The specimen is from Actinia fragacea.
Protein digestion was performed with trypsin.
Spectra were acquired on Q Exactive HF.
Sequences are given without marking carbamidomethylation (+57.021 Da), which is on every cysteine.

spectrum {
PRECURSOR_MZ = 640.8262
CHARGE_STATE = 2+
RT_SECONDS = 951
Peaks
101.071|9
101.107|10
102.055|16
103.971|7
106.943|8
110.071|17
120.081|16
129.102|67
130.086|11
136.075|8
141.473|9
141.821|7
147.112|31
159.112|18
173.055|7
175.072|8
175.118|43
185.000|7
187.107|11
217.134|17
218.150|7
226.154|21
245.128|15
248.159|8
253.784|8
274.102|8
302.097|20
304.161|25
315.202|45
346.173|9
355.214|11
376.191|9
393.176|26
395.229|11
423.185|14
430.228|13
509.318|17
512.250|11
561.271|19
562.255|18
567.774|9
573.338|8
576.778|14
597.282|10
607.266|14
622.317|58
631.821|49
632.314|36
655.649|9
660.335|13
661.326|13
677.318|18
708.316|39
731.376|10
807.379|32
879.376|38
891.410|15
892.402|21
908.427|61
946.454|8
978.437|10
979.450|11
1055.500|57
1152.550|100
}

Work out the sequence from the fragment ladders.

The neutral mass of the precursor (m/z 640.8262, 2+) is 1279.638 Da.

y ladder (C-terminus first), start = water + proton (19.018):
y1 175.118: +156.100 = R
y2 304.161: +129.043 = E
y? 607.266: +303.105 = a stretch of undetermined residues
y? 708.316: +101.050 = T
y? 807.379: +99.063 = V
y? 908.427: +101.048 = T
y? 1055.500: +147.073 = F
y? 1152.550: +97.050 = P
Taking the last y ion from MH+ leaves 128.10 = K

b-ion series, N-terminus onward, starting at 1.007 (a proton):
b2 226.154: +225.147 = possibly K + P
b? 573.338: +347.184 = a stretch of undetermined residues

These steps get as far as KPFTVT<gap 303.105>ER, leaving the gaps open.

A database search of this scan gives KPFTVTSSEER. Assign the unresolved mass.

303.105: SSE, 303.107 by calculation
The peptide's calculated mass is 1279.641 Da.

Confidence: 0.99
Peak labels: y1 at 175.12; y2 at 304.16; y5 at 607.27; y6 at 708.32; y7 at 807.38; y8 at 908.43; y9 at 1055.50; y10 at 1152.55; y10++ at 576.78; b2 at 226.15; b5 at 573.34; y8-NH3 at 891.41; y10-H2O++ at 567.77; b3-H2O at 355.21; a1 at 101.11; prec-H2O++ at 631.82; prec-NH3++ at 632.31; internal SS at 175.07; internal PF-CO at 217.13; internal PF at 245.13; internal PFT at 346.17; imm(E) at 102.06; imm(F) at 120.08